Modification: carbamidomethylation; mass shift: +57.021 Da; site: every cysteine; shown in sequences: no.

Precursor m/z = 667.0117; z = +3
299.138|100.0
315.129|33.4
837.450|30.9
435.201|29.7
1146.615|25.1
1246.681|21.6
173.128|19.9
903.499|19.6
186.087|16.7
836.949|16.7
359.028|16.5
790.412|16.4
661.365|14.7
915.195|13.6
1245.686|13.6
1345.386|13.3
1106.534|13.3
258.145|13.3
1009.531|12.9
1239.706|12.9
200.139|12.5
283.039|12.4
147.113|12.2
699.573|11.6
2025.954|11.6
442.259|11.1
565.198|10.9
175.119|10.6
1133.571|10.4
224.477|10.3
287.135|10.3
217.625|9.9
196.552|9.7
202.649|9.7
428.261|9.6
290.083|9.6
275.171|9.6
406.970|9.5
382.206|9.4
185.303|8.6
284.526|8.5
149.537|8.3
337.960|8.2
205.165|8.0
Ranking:
* YYGGAEIVDKIELLCQK (almost certain, 99%)
Formula: C90H143N21O28S; Theoretical neutral mass: 1998.0132 Da; Mass error: +0.0 ppm; Matched intensity: 51%; Protein match: Serine hydroxymethyltransferase (SHMT2, A0A671VP96); Residues: 152-168
Fragment ions: y1 = 147.113 | y2 = 275.171 | y3 = 435.201 | y5 = 661.365 | y6 = 790.412 | y7 = 903.499 | y9 = 1146.615 | y10 = 1245.686 | y15^2 = 836.949 | y2-17 = 258.145 | a2 = 299.138 | internal-GGA = 186.087 | internal-GGAE = 315.129 | y15^2 M+1 = 837.450

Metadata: Sample species: Sparus aurata. Sample conditions: material: liver; trial: net handling; time: 45 days. Protease: trypsin. MS/MS acquired on Q Exactive.